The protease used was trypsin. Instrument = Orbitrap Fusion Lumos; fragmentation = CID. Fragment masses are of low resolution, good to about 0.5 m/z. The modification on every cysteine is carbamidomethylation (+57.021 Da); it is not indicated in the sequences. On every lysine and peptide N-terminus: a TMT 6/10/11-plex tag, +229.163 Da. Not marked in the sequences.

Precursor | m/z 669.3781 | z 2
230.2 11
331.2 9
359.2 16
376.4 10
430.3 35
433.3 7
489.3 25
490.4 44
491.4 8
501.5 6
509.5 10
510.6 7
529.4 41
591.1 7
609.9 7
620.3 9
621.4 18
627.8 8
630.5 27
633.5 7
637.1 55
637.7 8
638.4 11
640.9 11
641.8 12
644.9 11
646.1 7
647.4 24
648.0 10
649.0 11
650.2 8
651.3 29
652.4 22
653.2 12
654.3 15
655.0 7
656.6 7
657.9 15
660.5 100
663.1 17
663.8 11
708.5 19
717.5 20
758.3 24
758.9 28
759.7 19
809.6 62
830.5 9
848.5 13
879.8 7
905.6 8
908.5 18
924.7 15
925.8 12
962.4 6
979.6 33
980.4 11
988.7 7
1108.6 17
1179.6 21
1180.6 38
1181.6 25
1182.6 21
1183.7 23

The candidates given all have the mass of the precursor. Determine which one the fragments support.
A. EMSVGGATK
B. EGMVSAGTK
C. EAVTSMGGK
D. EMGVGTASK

C, that is, EAVTSMGGK. A count of matched b and y ions gives 7 for A, 6 for B, 16 for C and 7 for D.

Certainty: 99%
Annotation: {"376.4": "y1", "433.3": "y2", "490.4": "y3", "621.4": "y4", "708.5": "y5", "809.6": "y6", "908.5": "y7", "979.6": "y8", "359.2": "b1", "430.3": "b2", "529.4": "b3", "630.5": "b4", "717.5": "b5", "848.5": "b6", "905.6": "b7", "962.4": "b8", "830.5": "b6-H2O", "331.2": "a1", "501.5": "a3", "660.5": "precursor-H2O 2+", "491.4": "y3 M+1", "980.4": "y8 M+1"}